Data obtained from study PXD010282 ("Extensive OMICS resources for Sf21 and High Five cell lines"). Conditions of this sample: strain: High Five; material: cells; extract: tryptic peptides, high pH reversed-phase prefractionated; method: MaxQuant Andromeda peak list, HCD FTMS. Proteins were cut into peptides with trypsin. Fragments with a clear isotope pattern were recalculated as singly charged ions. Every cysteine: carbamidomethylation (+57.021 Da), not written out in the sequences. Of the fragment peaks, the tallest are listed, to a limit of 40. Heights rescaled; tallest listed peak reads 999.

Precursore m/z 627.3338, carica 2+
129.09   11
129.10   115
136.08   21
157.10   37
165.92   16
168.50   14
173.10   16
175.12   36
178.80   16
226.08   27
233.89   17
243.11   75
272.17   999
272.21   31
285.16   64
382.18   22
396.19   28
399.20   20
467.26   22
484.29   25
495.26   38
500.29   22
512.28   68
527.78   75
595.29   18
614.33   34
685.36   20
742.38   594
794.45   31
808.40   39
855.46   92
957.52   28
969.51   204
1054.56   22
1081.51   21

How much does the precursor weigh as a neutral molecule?
1252.653 Da [(m/z − 1.00728) × 2].

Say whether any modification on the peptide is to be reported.
The answer is no.

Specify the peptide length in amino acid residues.
The peptide is 12 residues long.

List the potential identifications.
  GVQNLGANLDPR, probability 99%

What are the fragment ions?
y1 +R = 175.12 | y2 +P = 272.17 | y4 +LD = 500.29 | y5 +N = 614.33 | y6 +A = 685.36 | y7 +G = 742.38 | y8 +L = 855.46 | y9 +N = 969.51 | b2 +GV = 157.10 | b3 +Q = 285.16 | b4 +N = 399.20 | b5 +L = 512.28 | b4-NH3 = 382.18 | b5-NH3 = 495.26 | a2 = 129.10 | a5 = 484.29 | internal QN = 243.11